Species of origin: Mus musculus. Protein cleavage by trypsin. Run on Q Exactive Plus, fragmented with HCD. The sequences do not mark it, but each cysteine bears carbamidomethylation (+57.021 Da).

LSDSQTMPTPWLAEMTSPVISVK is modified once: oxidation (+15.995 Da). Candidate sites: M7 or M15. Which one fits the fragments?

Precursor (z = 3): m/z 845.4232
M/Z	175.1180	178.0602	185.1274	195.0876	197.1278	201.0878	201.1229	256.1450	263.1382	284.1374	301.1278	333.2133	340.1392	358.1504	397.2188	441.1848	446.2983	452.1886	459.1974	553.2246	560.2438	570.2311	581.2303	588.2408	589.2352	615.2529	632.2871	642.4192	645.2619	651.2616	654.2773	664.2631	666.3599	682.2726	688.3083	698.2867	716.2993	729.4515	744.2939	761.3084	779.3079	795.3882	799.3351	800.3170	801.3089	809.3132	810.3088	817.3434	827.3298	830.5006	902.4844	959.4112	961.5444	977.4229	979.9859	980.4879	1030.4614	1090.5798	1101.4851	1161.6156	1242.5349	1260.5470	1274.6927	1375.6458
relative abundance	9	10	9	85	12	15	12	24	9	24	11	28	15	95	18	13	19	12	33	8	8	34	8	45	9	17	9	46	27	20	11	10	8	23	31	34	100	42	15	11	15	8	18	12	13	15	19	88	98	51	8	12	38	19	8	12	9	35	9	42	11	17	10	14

The assignment to M7 agrees with y9 at 961.5444, y10 at 1090.5798 and y11 at 1161.6156, while the assignment to M15 does not. The residue carrying it is M7: LSDSQTM(ox)PTPWLAEMTSPVISVK.

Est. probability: 99%
Fragment assignments: b2 at 201.1229, y3 at 333.2133, y4 at 446.2983, b6-NH3 at 615.2529, b6 at 632.2871, y6 at 642.4192, int(PTPWLA) at 666.3599, y7 at 729.4515, b7-H2O at 761.3084, y8 at 830.5006, b9-H2O at 959.4112, y9 at 961.5444, b9 at 977.4229, y10 at 1090.5798, y11 at 1161.6156, b11-H2O at 1242.5349, b11 at 1260.5470, y12 at 1274.6927